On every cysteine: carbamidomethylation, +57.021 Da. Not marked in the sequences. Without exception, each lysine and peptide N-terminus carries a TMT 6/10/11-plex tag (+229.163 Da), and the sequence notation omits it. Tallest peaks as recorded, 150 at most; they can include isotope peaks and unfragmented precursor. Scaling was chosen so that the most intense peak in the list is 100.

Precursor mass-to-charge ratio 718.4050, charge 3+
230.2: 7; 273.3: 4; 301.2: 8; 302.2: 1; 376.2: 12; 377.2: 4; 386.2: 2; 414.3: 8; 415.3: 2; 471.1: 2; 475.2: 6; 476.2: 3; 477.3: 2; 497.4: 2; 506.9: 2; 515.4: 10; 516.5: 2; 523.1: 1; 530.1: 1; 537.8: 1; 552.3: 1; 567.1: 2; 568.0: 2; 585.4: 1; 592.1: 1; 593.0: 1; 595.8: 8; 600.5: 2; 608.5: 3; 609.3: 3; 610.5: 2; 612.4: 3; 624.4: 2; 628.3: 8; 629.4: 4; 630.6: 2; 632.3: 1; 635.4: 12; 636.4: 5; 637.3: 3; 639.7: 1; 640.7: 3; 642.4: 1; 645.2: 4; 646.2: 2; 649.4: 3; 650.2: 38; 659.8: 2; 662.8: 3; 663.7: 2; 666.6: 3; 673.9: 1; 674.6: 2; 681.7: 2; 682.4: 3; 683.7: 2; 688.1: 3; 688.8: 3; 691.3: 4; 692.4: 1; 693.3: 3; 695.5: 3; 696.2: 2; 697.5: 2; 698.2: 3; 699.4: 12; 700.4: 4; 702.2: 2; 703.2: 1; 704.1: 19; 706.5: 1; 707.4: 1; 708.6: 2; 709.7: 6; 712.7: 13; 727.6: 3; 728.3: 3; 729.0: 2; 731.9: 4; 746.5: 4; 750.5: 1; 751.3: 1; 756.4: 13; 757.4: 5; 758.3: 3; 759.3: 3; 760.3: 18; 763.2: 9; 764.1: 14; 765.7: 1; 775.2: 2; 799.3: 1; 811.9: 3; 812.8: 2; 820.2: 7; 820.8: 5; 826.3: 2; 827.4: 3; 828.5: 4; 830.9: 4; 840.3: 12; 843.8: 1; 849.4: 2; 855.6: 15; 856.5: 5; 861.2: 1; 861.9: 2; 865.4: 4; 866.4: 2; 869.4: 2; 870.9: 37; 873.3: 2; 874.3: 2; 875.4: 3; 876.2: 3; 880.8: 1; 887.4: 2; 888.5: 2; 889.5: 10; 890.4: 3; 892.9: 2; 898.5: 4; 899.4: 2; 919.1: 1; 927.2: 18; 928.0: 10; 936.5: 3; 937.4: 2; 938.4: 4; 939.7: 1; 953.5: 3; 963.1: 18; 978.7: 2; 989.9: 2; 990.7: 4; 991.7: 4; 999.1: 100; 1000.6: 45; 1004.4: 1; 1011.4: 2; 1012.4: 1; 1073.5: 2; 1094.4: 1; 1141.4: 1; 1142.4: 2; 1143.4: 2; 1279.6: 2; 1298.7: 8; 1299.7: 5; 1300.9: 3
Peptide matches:
1) AITIAGVPQSVTECVK plus a sodium ion in place of a proton (+21.982 Da), site not determined (prob. 90%)
Source protein: Poly(rC)-binding protein 1 (PCBP1, Q15365); Neutral mass: 2152.193 Da
Assigned peaks: 273.3: a1, 301.2: b1, 376.2: y1, 377.2: y1 iso1, 386.2: a2, 414.3: b2, 415.3: b2 iso1, 515.4: b3, 516.5: b3 iso1, 628.3: b4, 635.4: y3, 636.4: y3 iso1, 650.2: y9^2, 699.4: b5 or y10^2, 712.7: precursor-H2O^3, 756.4: b6, 757.4: b6 iso1, 760.3: b13^2, 763.2: y12^2, 840.3: b14^2, 855.6: b7, 856.5: b7 iso1, 870.9: y14^2, 887.4: y5, 888.5: y5 iso1, 889.5: b15^2, 927.2: y15^2, 1298.7: y9, 1299.7: y9 iso1

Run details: The sample was obtained from Homo sapiens. The study maps proteins near the angiotensin II type 1 receptor (AT1R) after stimulation with six ligands of different bias (full agonist, partial agonist, G protein-biased and beta-arrestin-biased agonists) at 90 s, 10 min and 60 min, using APEX peroxidase proximity labeling in receptor-overexpressing cells. Biotinylated proteins were enriched and quantified by multiplexed TMT proteomics, with four independent experiments per time point. The sample: material: cells (streptavidin-enriched proximity-labeled proteins); genotype: doxycycline-inducible AT1R-APEX overexpression; extract: biotin-streptavidin enrichment; method: TMT multiplexed labeling, Orbitrap. Proteins were digested with trypsin. The technique used to fragment the peptides was CID. Low-resolution MS/MS; allow 0.5 m/z on fragment masses.